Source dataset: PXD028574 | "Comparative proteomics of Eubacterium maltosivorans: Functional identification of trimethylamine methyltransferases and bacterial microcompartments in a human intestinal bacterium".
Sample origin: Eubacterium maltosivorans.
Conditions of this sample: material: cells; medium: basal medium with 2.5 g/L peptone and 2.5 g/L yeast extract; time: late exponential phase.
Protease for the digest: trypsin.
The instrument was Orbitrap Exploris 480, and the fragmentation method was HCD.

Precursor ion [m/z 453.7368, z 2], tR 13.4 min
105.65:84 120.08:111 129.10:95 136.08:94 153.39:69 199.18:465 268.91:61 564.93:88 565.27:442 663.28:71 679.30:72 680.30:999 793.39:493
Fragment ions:
565.27 y4
680.30 y5 +D
793.39 y6 +I
663.28 y5-NH3
199.18 a2
120.08 imm. F
ID: IIDNRFE (confidence 99%)
Mods: none
Intensity explained: 82%
Source protein: Phenylacetate-coenzyme A ligase (CPZ25_012405, A0A4P9C945)